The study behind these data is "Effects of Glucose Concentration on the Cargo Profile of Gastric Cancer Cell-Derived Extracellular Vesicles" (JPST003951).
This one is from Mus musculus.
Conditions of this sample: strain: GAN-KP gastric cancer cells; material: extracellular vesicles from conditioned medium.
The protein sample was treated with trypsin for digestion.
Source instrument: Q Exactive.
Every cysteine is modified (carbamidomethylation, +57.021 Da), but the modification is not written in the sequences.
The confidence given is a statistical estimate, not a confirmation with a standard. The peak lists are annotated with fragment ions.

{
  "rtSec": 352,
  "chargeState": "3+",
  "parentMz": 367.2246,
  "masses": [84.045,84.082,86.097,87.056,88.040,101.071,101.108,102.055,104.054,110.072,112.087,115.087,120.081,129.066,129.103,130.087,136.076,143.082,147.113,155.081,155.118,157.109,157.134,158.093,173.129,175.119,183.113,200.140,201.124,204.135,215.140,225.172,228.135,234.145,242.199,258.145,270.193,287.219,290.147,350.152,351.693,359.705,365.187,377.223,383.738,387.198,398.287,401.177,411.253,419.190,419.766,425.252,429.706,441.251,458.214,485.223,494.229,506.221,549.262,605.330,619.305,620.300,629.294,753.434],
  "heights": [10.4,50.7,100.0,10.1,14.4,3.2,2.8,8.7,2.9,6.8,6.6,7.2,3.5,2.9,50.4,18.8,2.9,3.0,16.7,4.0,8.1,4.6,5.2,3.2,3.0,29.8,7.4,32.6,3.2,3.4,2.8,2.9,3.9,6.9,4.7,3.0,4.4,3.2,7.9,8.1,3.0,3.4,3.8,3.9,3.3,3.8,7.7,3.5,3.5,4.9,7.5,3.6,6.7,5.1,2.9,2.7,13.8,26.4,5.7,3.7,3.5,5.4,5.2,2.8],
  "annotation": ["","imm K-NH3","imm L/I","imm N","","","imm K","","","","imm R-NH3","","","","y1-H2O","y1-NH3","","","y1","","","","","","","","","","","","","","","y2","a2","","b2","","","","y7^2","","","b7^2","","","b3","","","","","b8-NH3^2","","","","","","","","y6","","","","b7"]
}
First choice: RIKPGSNISK
Certainty: confident
Mods: none | Explained intensity: 49% | Bonds covered: 6 of 9 | Source protein: Putative helicase MOV-10 (Mov10, P23249) | Protein positions: 92-101 | Residues the ladder does not order: R1-I2, G5-N7